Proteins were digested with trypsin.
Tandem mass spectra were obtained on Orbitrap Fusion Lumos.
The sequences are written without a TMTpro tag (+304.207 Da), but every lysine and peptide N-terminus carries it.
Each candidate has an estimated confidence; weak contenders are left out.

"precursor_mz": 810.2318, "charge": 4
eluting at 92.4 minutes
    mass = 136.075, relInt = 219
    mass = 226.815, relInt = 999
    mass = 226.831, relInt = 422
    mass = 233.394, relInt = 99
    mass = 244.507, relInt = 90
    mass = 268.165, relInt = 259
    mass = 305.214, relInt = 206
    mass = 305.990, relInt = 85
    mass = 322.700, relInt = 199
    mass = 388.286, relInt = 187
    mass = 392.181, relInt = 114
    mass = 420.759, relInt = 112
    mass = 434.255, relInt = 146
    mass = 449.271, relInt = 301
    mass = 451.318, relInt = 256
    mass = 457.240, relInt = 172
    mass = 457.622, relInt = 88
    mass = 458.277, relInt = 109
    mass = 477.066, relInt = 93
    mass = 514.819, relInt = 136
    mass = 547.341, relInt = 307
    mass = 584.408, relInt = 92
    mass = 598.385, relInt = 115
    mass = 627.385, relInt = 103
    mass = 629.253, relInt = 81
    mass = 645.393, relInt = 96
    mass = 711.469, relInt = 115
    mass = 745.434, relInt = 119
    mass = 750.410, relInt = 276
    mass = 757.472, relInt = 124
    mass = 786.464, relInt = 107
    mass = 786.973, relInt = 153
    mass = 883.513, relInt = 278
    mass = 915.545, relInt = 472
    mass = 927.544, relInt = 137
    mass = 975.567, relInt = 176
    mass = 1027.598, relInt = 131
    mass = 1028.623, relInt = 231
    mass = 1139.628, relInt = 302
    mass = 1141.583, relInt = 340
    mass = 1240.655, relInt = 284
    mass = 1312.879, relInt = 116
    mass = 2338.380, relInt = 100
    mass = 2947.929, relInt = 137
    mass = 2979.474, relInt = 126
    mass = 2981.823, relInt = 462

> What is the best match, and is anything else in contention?
ELPITGLFLAIGHKPN(+0.98)TDLFK
Confidence: near certain, 98%

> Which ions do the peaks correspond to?
y1+ +K (451.318); y2+ +F (598.385); y3+ +L (711.469); y5+ +TD (927.544); y7+ +PN(+0.98) (1139.628); y8++ +K (786.464); y10++ +GH (883.513); y12++ +AI (975.567); b1+ +E (434.255); b2+ +L (547.341); b4+ +PI (757.472); b6+ +TG (915.545); b7+ +L (1028.623); int GHK (627.385); whole tag (305.214)

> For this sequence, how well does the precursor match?
The error is -0.4 ppm, given a calculated m/z of 810.2321.